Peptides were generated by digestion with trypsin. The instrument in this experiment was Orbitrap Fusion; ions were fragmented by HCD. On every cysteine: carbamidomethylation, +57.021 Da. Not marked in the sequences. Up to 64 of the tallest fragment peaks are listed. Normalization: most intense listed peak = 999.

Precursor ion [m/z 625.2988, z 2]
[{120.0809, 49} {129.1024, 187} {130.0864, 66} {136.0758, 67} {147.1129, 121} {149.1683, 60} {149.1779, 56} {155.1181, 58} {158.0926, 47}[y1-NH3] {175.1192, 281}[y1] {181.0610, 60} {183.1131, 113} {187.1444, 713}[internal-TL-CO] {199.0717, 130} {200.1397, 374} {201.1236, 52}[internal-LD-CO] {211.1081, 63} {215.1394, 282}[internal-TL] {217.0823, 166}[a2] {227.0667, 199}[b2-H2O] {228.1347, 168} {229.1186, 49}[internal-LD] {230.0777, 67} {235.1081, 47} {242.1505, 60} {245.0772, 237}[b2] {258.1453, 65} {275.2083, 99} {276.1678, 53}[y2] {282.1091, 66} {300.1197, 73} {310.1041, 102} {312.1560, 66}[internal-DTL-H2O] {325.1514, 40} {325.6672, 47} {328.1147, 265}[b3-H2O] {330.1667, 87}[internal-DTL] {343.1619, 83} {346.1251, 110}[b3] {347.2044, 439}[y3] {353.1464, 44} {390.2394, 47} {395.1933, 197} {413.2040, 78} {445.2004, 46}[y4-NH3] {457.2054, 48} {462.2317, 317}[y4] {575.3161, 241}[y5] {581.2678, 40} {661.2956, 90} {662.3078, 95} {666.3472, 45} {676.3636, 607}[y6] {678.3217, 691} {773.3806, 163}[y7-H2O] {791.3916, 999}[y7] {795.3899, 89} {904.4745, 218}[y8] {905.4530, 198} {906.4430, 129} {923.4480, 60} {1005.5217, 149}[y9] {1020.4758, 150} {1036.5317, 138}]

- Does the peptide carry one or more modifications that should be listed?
  None to report.

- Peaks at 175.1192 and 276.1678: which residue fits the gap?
  Gap 101.0486: threonine (T), residue mass 101.0477.

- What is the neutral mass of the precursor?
  1248.583 Da [(m/z − 1.00728) × 2].

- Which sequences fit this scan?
  EDTLDTIDATR (confidence 0.99)

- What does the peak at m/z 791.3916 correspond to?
  m/z 791.3916 is labelled y7, which refers to the last 7 residues (DTIDATR), charge 1+.